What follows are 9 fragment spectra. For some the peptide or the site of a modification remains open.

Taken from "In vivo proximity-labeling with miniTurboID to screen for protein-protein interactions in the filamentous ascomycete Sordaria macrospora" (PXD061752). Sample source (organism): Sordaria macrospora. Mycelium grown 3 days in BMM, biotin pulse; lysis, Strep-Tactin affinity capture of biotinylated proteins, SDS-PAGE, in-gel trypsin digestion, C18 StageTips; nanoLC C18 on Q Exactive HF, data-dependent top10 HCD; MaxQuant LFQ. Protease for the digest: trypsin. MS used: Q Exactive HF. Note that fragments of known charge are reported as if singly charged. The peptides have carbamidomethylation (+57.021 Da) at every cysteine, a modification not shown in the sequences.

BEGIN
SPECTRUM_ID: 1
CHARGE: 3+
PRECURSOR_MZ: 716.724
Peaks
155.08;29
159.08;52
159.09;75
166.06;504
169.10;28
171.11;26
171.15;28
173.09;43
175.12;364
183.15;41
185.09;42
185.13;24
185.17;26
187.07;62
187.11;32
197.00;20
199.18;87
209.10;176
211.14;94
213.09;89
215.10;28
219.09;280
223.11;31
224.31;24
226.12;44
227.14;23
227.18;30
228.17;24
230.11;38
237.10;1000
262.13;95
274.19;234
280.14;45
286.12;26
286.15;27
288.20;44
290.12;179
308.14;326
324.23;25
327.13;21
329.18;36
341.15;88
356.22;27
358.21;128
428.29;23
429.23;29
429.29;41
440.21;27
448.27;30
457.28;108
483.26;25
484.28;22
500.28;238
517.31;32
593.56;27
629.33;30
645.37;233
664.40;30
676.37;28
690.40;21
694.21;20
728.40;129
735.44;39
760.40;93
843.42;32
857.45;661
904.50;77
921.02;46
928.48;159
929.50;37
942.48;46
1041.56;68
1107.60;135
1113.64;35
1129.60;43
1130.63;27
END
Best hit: GEGTIVKPDPLLAPDQTLQR (high, 90%)
Explained intensity: 32% | Protein's organism: Sordaria macrospora | Order not shown by the fragments: G1-E2, G3-L11, T17-Q19
Peak annotations: y7 = 857.45, y1 = 175.12, y4-NH3 = 500.28, y5 = 645.37, y8 = 928.48, b11 = 1107.60, y6 = 760.40, PDQ internal = 341.15, y9 = 1041.56, b2 = 187.07, a2 = 159.08, y4 = 517.31, y7++ = 429.23, b5-H2O = 440.21, y2-NH3 = 286.15, PLL internal = 324.23, b4-H2O = 327.13

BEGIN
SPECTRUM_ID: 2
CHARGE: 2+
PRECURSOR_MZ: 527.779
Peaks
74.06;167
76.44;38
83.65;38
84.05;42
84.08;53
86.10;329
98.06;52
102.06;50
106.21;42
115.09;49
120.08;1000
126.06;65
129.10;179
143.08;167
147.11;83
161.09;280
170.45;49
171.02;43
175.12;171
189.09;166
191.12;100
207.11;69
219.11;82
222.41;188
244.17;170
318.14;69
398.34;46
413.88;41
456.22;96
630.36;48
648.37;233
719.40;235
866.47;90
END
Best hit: TSFASATTLR (high, 90%)
Explained intensity: 66% | Protein's organism: Sordaria macrospora | Order not shown by the fragments: T1-S2, S5-L9
Peak annotations: imm(F) = 120.08, imm(L/I) = 86.10, a2 = 161.09, y7 = 719.40, y6 = 648.37, y1 = 175.12, a1 = 74.06, b2 = 189.09, FA-CO internal = 191.12, y8 = 866.47, FA internal = 219.11, b3-H2O = 318.14, y6-H2O = 630.36

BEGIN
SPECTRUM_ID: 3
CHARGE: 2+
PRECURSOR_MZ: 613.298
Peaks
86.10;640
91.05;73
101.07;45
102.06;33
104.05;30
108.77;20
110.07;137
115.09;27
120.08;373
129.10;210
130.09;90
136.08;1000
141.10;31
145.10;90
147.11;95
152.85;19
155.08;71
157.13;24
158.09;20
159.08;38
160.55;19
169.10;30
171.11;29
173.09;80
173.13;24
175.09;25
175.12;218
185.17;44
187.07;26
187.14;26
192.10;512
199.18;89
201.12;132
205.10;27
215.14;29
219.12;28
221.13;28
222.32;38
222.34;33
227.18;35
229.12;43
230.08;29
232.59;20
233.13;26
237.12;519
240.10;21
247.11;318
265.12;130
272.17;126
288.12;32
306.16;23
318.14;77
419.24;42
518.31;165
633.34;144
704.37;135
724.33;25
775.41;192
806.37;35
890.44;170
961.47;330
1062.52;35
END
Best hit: YTADAADVIMR (very high, 99%)
Explained intensity: 63% | Protein's organism: Sordaria macrospora | Order not shown by the fragments: none
Peak annotations: imm(Y) = 136.08, imm(L/I) = 86.10, a2 = 237.12, y9 = 961.47, b2-H2O = 247.11, y1 = 175.12, y7 = 775.41, y8 = 890.44, y4 = 518.31, y5 = 633.34, y6 = 704.37, b2 = 265.12, TA-CO internal = 145.10, TA internal = 173.09, b3-H2O = 318.14, TA-H2O internal = 155.08, y3 = 419.24, AD-CO internal = 159.08, y10 = 1062.52, TAD internal = 288.12, imm(M) = 104.05, AD internal = 187.07, y2 = 306.16, y1-NH3 = 158.09

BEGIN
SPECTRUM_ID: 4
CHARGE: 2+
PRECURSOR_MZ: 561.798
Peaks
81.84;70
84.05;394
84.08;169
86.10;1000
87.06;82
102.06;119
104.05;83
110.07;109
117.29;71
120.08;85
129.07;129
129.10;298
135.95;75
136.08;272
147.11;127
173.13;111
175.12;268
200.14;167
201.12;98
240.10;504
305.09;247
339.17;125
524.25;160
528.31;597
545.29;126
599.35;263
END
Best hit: (-17.03)-QQVNAAPGGGLK (high, 90%)
Explained intensity: 65% | Protein's organism: Sordaria macrospora | Order not shown by the fragments: Q1-Q2, N4-A5, P7-L11
Peak annotations: imm(L/I) = 86.10, y6 = 528.31, b2 = 240.10, a1 = 84.05, y1-H2O = 129.10, y7 = 599.35, imm(K-NH3) = 84.08, b5 = 524.25, y1 = 147.11, b3 = 339.17, imm(N) = 87.06

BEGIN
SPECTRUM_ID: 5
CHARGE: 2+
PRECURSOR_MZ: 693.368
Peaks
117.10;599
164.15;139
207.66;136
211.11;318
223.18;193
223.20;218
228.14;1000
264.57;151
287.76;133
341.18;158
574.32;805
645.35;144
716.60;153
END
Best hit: VQVDGELAPGVSSK (low, 60%)
Peak annotations: b2 = 228.14, y6 = 574.32, b2-NH3 = 211.11, PGVS internal = 341.18, y7 = 645.35

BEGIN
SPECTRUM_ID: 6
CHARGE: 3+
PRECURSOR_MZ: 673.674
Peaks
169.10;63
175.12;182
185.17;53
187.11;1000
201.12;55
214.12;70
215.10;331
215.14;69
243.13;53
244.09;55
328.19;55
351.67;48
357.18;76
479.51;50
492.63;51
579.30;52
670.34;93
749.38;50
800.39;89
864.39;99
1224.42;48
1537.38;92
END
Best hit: DVLENVIGTTLDADM(+15.99)LQR (high, 90%)
Explained intensity: 79% | Protein's organism: Sordaria macrospora | Order not shown by the fragments: D1-V2, E4-V6, I7-L11, D12-Q17
Peak annotations: a2 = 187.11, b2 = 215.10, y1 = 175.12, y7 = 864.39, b6 = 670.34, y7-CH4SO = 800.39, LEN internal = 357.18, NV internal = 214.12, TL internal = 215.14, EN internal = 244.09, b3 = 328.19, LE internal = 243.13

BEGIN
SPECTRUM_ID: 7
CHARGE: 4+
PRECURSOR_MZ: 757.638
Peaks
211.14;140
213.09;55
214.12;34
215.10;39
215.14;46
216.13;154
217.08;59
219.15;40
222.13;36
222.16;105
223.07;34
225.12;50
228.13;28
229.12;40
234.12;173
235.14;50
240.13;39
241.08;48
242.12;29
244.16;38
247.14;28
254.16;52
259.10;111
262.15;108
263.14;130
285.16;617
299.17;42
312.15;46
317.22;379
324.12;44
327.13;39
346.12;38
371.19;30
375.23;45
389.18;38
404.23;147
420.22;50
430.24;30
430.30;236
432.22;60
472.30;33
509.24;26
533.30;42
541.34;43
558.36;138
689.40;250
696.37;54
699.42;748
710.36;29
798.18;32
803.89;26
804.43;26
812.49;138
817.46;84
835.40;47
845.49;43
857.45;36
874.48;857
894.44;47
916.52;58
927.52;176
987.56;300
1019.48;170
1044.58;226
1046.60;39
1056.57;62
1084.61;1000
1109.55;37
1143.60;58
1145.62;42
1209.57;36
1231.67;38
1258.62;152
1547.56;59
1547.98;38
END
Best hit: SKPRPEGLEDSVELSEETGLGQMQLGLK (high, 90%)
Explained intensity: 34% | Protein's organism: Sordaria macrospora | Order not shown by the fragments: S1-K2, P3-R4, P5-D10, S11-E17, G26-K28
Peak annotations: y8 = 874.48, y3 = 317.22, y9 = 987.56, y6 = 689.40, y4 = 430.30, y10 = 1044.58, b2 = 216.13, y5 = 558.36, y7 = 817.46, b4++ = 235.14, y5-NH3 = 541.34, LGQ internal = 299.17, y11 = 1145.62, SEE internal = 346.12, b10 = 1109.55, y8-NH3 = 857.45, GLG internal = 228.13

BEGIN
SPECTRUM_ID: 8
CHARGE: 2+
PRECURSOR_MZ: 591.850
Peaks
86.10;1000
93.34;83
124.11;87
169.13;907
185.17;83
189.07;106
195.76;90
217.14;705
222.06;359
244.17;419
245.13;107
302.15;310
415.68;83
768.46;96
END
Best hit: IMGIGPSVAIPK (high, 90%)
Explained intensity: 62% | Protein's organism: Sordaria macrospora | Order not shown by the fragments: I1-M2, G5-I10, P11-K12
Peak annotations: imm(L/I) = 86.10, a2 = 217.14, y2 = 244.17, b3 = 302.15, b2 = 245.13, MG internal = 189.07, y8 = 768.46

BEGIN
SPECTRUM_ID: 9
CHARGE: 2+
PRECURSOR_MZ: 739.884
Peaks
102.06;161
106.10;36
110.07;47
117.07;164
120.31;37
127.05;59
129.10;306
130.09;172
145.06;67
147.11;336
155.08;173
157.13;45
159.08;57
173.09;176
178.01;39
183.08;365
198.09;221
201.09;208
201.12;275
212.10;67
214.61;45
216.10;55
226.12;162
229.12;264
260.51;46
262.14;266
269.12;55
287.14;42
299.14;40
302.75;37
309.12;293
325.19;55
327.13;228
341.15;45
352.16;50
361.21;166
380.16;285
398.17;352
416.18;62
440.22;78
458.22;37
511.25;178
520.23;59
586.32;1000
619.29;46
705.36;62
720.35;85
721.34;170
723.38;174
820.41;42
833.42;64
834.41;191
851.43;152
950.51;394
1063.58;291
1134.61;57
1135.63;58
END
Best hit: EAGSALVQHPQVDK (very high, 99%)
Explained intensity: 69% | Protein's organism: Sordaria macrospora | Order not shown by the fragments: E1-A2, G3-A5, P10-Q11
Peak annotations: y5 = 586.32, y8 = 950.51, b2-H2O = 183.08, b5-H2O = 398.17, y1 = 147.11, y1-H2O = 129.10, y2 = 262.14, b4-H2O = 327.13, AGS-H2O internal = 198.09, b2 = 201.09, y7-NH3 = 834.41, b6-H2O = 511.25, a2 = 173.09, y6 = 723.38, y1-NH3 = 130.09, y3 = 361.21, GS-CO internal = 117.07, PQ internal = 226.12, a1 = 102.06, y7 = 851.43, PQVD internal = 440.22, GS internal = 145.06, y7-H2O = 833.42, y6-H2O = 705.36, b5 = 416.18, GS-H2O internal = 127.05, SA internal = 159.08, PQV internal = 325.19, AGS internal = 216.10, imm(H) = 110.07, AGSA internal = 287.14